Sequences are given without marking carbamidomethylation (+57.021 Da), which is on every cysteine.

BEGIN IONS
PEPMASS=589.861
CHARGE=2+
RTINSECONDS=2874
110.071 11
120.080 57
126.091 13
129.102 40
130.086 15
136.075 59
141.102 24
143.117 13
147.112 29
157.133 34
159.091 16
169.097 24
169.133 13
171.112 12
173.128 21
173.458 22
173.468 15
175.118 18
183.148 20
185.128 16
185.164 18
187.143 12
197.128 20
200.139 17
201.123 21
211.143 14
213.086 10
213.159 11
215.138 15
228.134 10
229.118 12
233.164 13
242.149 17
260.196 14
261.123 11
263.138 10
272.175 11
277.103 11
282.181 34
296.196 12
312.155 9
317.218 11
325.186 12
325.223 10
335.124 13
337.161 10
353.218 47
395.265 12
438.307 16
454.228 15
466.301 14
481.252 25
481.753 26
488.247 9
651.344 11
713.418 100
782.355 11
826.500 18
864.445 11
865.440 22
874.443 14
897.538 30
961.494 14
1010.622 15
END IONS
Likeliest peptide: LAPALRWVPR, probability 0.95
Mods: none; Molecular formula: C56H91N17O11; Neutral mass: 1177.707 Da
Marked peaks: y1+ +R (175.118), y5+ (713.418), y6+ +L (826.500), y7+ +A (897.538), b2+ +LA (185.128), b3+ +P (282.181), b4+ +A (353.218), b5+ +L (466.301), a2+ (157.133), a4+ (325.223), a5+ (438.307), imm. W (159.091)

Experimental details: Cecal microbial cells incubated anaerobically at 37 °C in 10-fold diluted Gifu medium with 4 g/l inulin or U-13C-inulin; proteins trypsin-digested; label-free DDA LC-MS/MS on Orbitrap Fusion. The protease here was trypsin. Tandem mass spectra were obtained on Orbitrap Fusion by means of HCD fragmentation.